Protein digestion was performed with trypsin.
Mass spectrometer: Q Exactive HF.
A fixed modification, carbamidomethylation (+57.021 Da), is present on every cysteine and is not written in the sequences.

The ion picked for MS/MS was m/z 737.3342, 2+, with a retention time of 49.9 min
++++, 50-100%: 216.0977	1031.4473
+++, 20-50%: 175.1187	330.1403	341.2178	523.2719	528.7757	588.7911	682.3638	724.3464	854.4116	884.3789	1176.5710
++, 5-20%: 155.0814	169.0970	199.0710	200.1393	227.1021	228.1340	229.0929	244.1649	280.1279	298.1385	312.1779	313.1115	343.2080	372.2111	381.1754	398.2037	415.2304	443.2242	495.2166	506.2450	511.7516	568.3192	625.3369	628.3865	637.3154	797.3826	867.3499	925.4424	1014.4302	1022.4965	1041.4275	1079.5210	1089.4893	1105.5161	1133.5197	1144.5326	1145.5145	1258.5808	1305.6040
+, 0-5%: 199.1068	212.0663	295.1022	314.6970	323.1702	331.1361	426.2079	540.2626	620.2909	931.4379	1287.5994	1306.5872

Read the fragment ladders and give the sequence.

Charge 2+ and m/z 737.3342 put the neutral mass of the precursor at 1472.654 Da.

The y series is read from the C-terminus and starts from water plus a proton (19.018):
y1 175.1187: +156.1009 = R
y2 312.1779: +137.0592 = H
y4 523.2719: +211.0940 = perhaps N + P (order unknown)
y5 637.3154: +114.0435 = N
y6 724.3464: +87.0310 = S
y7 884.3789: +160.0325 = C(+57.02)
y8 1031.4473: +147.0684 = F
y9 1144.5326: +113.0853 = L/I
y10 1258.5808: +114.0482 = N
From the final y ion to the whole peptide (MH+): 215.08 = perhaps N + T, or Q + S (order unknown)

Start at 1.007 (a proton) and follow the b series from the N-terminus:
b2 216.0977: +215.0904 = perhaps N + T, or Q + S (order unknown)
b3 330.1403: +114.0426 = N
b4 443.2242: +113.0839 = L/I

Combined: [215.0904]NLFCSN[211.0940]HR. These steps give only the mass of each gap. L is written for L/I.

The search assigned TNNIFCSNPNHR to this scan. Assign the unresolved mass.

- TN: calculated 215.091, observed 215.0904
- PN: calculated 211.096, observed 211.0940
Its calculated mass is 1472.658 Da, and the precursor gives 1472.654.

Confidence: almost certain, 99%
Fragment assignments: y8 at 1031.4473, b2 at 216.0977, y7 at 884.3789, b3 at 330.1403, y4 at 523.2719, y6 at 724.3464, y1 at 175.1187, y9 at 1144.5326, int. NI-CO at 200.1393, y5 at 637.3154, b3-NH3 at 313.1115, y10 at 1258.5808, b2-NH3 at 199.0710, b4 at 443.2242, a4 at 415.2304, y2 at 312.1779, y4-NH3 at 506.2450, int. NI at 228.1340, y7-NH3 at 867.3499, int. NN at 229.0929, y5-NH3 at 620.2909